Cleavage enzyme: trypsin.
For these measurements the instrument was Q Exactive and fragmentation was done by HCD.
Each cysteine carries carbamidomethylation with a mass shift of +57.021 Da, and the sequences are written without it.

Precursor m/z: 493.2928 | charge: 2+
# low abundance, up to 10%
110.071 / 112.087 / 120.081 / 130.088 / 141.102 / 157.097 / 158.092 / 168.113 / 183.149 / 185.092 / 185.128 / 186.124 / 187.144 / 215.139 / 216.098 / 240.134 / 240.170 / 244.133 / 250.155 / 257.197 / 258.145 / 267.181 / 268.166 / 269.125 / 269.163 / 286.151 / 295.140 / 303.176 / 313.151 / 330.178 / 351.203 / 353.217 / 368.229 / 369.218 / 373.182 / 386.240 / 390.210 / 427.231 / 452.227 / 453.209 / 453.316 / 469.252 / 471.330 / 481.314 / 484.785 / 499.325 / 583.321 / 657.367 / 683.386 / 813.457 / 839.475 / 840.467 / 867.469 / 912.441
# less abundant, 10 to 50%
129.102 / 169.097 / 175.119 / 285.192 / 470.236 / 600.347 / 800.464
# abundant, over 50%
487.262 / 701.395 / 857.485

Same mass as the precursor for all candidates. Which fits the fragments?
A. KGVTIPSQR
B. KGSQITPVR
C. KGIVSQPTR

The answer is A.

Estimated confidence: 99%
Marked peaks: 175.119 (y1); 303.176 (y2); 390.210 (y3); 487.262 (y4); 244.133 (y4 2+); 600.347 (y5); 701.395 (y6); 351.203 (y6 2+); 800.464 (y7); 857.485 (y8); 186.124 (b2); 285.192 (b3); 386.240 (b4); 499.325 (b5); 158.092 (y1-NH3); 286.151 (y2-NH3); 373.182 (y3-NH3); 469.252 (y4-H2O); 470.236 (y4-NH3); 583.321 (y5-NH3); 683.386 (y6-H2O); 839.475 (y8-H2O); 168.113 (b2-H2O); 169.097 (b2-NH3); 267.181 (b3-H2O); 268.166 (b3-NH3); 368.229 (b4-H2O); 481.314 (b5-H2O); 257.197 (a3); 471.330 (a5); 484.785 (prec-NH3 2+); 129.102 (internal-GV-CO); 157.097 (internal-GV); 185.092 (internal-PS); 187.144 (internal-TI-CO); 215.139 (internal-TI); 216.098 (internal-SQ); 240.134 (internal-GVT-H2O); 258.145 (internal-GVT); 295.140 (internal-PSQ-H2O); 313.151 (internal-PSQ); 112.087 (imm(R-NH3))